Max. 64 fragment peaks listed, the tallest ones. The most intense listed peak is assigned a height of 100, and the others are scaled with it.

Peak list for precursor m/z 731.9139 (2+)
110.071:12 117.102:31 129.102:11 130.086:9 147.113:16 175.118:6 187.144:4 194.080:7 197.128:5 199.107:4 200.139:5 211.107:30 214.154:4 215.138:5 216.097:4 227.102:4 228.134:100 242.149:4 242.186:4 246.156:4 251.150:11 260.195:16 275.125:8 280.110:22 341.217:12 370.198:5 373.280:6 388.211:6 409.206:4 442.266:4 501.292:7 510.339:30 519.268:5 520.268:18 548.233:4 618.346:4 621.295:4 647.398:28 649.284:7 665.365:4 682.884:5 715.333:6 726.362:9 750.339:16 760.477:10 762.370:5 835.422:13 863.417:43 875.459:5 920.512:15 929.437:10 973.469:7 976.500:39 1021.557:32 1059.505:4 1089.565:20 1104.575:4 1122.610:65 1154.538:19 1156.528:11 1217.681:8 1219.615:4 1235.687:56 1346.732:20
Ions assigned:
* 110.071 = immonium H
* 129.102 = y1-H2O+
* 130.086 = y1-NH3+
* 147.113 = y1+
* 187.144 = LT-CO internal
* 197.128 = LT-H2O internal
* 200.139 = a2+
* 211.107 = b2-NH3+
* 214.154 = QL-CO internal
* 215.138 = LT internal
* 228.134 = b2+
* 242.149 = QL internal
* 242.186 = y2-H2O+
* 251.150 = IH internal
* 260.195 = y2+
* 275.125 = HH internal
* 341.217 = b3+
* 373.280 = y3+
* 388.211 = IHH internal
* 442.266 = b4+
* 501.292 = IHHI internal
* 510.339 = y4+
* 618.346 = y10++
* 647.398 = y5+
* 760.477 = y6+
* 920.512 = y7+
* 1021.557 = y8+
* 1122.610 = y9+
* 1217.681 = y10-H2O+
* 1235.687 = y10+
* 1346.732 = y11-NH3+
Ranked matches:
* VQLTTC[Carbamidomethyl]IHHIIK: 99%
Calculated monoisotopic mass: 1461.8126 Da; Precursor error: +0.4 ppm; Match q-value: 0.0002; Residues the ladder does not order: V1-Q2

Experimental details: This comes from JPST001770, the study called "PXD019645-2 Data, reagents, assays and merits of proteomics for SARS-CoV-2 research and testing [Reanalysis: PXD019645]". The proteins had been digested by trypsin. The mass spectrometer was Orbitrap Fusion Lumos.